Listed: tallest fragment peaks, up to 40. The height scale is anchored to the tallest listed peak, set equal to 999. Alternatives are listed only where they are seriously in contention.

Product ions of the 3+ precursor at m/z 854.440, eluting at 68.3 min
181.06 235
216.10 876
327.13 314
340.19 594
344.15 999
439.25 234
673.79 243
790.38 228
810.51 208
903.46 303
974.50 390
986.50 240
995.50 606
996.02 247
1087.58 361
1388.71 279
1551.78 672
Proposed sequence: SQQVEPIEVYSDVLALSMRPDGK (confidence 90%)
Mods: none
Molecular formula: C111H181N29O38S
Calculated mass: 2560.2843 Da
Explained intensity: 87%
Backbone bonds with an ion: 9 of 22
Source protein: Periodic tryptophan protein 2 (PWP2, P25635)
Location: 506-528
Measured neutral mass: 2560.298 Da
Peak labels: y7 790.38; y8 903.46; y9 974.50; y10 1087.58; y13 1388.71; y14 1551.78; y18^2+ 995.50; b2 216.10; b3 344.15; y18-H2O^2+ 986.50; b3-NH3 327.13; int(EPI) 340.19; int(VEPI) 439.25

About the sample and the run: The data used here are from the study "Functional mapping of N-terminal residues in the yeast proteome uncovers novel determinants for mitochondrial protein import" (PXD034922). Derived from Saccharomyces cerevisiae. Sample conditions: strain: BY4741; material: cells; genotype: ARD1-protein A tagged; treatment: bait Ard1p (NatA); extract: IgG affinity purification of translating ribosomes (sel-TRAP). The digestion used trypsin. The measurements used Q Exactive as the mass spectrometer and HCD for fragmentation.